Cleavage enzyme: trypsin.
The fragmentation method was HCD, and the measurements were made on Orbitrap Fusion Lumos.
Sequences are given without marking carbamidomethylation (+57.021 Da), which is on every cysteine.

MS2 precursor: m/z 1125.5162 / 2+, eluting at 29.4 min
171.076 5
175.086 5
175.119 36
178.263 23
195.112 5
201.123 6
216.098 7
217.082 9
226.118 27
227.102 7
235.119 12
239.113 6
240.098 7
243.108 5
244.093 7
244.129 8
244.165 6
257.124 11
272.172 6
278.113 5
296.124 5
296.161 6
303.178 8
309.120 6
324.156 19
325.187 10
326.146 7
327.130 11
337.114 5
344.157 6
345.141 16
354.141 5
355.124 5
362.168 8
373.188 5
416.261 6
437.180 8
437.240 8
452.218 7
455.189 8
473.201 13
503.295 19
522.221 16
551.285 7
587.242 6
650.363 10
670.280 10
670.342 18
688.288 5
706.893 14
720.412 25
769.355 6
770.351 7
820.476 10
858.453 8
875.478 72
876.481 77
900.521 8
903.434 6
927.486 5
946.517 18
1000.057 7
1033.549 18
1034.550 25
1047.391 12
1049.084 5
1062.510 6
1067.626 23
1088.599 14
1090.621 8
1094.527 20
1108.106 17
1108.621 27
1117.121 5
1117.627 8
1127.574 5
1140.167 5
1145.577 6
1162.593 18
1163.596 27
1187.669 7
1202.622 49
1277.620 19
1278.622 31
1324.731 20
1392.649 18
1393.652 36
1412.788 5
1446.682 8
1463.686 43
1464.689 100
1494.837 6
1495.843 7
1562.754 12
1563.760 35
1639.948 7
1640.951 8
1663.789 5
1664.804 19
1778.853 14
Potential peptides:
1) TDQQNTVADDESAPQFSLQR: very strong, 99%
Precursor mass error: -0.8 ppm; Cleavages seen: 17 of 19; Precursor neutral mass: 2249.018 Da
Fragment ions:
175.12  y(1)
217.08  b(2)
303.18  y(2)
326.15  internal QNT-H2O
327.13  b(3)-H2O
344.16  internal QNT
345.14  b(3)
373.19  internal PQF
416.26  y(3)
455.19  b(4)-H2O
473.20  b(4)
503.30  y(4)
587.24  b(5)
650.36  y(5)
670.28  b(6)-H2O
688.29  b(6)
769.36  b(7)-H2O
858.45  y(7)-NH3
875.48  y(7)
876.48  y(7) M+1
946.52  y(8)
1033.55  y(9)
1145.58  y(10)-NH3
1162.59  y(10)
1163.60  y(10) M+1
1277.62  y(11)
1392.65  y(12)
1463.69  y(13)
1562.75  y(14)
1663.79  y(15)